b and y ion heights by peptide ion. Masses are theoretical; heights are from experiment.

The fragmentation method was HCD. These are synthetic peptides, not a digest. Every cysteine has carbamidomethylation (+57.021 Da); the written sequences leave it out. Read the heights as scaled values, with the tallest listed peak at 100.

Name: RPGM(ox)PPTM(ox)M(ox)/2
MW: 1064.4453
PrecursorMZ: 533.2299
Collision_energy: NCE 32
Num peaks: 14
166.053 65 y(1)
229.613 2 b(4)++
254.161 16 b(2)
311.183 4 b(3)
313.089 34 y(2)
377.189 4 b(7)++
414.136 4 y(3)
450.707 11 b(8)++
458.218 100 b(4)
511.189 9 y(4)
555.271 8 b(5)
608.242 54 y(5)
753.371 30 b(7)
900.407 27 b(8)

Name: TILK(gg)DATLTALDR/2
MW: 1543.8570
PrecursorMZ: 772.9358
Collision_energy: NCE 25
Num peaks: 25
175.119 6 y(1)
215.139 17 b(2)
290.146 5 y(2)
328.223 5 b(3)
403.230 5 y(3)
474.267 8 y(4)
570.361 14 b(4)
575.315 16 y(5)
609.328 22 y(10)++
665.870 100 y(11)++
685.388 6 b(5)
688.399 10 y(6)
722.412 3 y(12)++
756.425 7 b(6)
789.446 15 y(7)
857.473 5 b(7)
860.484 18 y(8)
970.557 7 b(8)
975.511 46 y(9)
1071.604 2 b(9)
1142.642 1 b(10)
1217.648 16 y(10)
1255.726 2 b(11)
1330.733 13 y(11)
1370.753 2 b(12)

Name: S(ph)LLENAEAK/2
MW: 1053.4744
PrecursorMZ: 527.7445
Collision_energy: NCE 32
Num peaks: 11
147.113 19 y(1)
218.150 26 y(2)
281.090 8 b(2)
347.193 10 y(3)
387.703 12 y(7)++
394.174 8 b(3)
418.230 10 y(4)
532.273 37 y(5)
661.315 100 y(6)
774.399 74 y(7)
887.483 10 y(8)

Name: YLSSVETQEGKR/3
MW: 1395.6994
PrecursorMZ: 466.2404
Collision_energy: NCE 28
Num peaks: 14
175.119 3 y(1)
277.155 12 b(2)
359.696 3 y(6)++
360.235 5 y(3)
364.187 1 b(3)
424.217 6 y(7)++
473.751 13 y(8)++
489.278 6 y(4)
517.267 14 y(9)++
560.783 100 y(10)++
617.337 22 y(5)
718.384 16 y(6)
847.427 18 y(7)
946.495 4 y(8)

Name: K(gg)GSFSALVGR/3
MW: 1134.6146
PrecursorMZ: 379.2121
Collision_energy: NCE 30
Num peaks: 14
166.108 3 y(3)++
175.119 20 y(1)
222.650 5 y(4)++
232.140 44 y(2)
300.167 8 b(2)
331.209 100 y(3)
387.199 12 b(3)
444.293 58 y(4)
515.330 25 y(5)
534.267 12 b(4)
602.362 15 y(6)
621.299 12 b(5)
692.336 24 b(6)
805.420 4 b(7)

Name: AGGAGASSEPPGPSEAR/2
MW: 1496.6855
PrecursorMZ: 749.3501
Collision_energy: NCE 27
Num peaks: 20
175.119 1 y(1)
186.087 3 b(3)
246.156 2 y(2)
257.124 4 b(4)
314.146 6 b(5)
385.183 11 b(6)
405.709 8 y(8)++
472.215 4 b(7)
559.283 3 y(5)
616.305 3 y(6)
685.321 2 y(15)++
688.290 16 b(9)
713.358 9 y(7)
785.342 2 b(10)
810.410 100 y(8)
939.453 9 y(9)
1026.485 14 y(10)
1113.517 21 y(11)
1184.554 4 y(12)
1241.576 6 y(13)

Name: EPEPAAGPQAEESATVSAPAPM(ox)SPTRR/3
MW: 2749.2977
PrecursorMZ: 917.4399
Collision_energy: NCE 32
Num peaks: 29
175.119 8 y(1)
227.103 67 b(2)
356.145 5 b(3)
430.724 5 y(7)++
466.243 2 y(8)++
514.769 11 y(9)++
524.235 1 b(5)
529.320 2 y(4)
550.287 3 y(10)++
593.803 5 y(11)++
595.272 3 b(6)
616.353 1 y(5)
643.338 3 y(12)++
652.294 2 b(7)
693.862 4 y(13)++
729.380 4 y(14)++
772.896 11 y(15)++
837.417 13 y(16)++
860.441 1 y(7)
901.939 16 y(17)++
937.457 22 y(18)++
1001.487 6 y(19)++
1028.531 2 y(9)
1050.013 50 y(20)++
1078.524 100 y(21)++
1114.042 49 y(22)++
1149.561 15 y(23)++
1198.087 37 y(24)++
1262.608 5 y(25)++